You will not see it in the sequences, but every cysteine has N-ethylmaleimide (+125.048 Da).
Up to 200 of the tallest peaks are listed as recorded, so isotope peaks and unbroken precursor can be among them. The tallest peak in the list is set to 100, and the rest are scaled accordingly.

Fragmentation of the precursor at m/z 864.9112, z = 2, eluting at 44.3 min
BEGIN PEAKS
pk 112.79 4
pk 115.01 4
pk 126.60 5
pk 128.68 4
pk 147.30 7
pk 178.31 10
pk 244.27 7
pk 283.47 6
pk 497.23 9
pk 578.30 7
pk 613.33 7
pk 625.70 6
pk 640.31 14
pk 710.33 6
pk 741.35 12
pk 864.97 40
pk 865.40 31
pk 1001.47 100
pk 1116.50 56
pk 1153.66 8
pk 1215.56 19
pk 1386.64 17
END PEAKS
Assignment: LGATGNVDPYTGASSYR - 90%
Modified residues: none | Monoisotopic mass: 1727.8115 Da | Intensity explained: 63% | Bond coverage: 6 of 16 | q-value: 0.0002 | Order taken from the database: L1-T4, G5-N6, P9-Y10, G12-R17
Annotation: 640.31 is y6; 741.35 is y7; 1001.47 is y9; 1116.50 is y10; 1215.56 is y11; 1386.64 is y13; 613.33 is b7; 497.23 is b6-NH3; 710.33 is b8-H2O

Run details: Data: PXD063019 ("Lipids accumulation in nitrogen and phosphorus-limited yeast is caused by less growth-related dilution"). Organisms in this study: Yarrowia lipolytica and Rhodotorula toruloides. The sample: strain: IFO0880; material: cells; method: label-free data-dependent acquisition, Orbitrap Fusion Lumos. Digestion: trypsin. Fragmentation mode: HCD.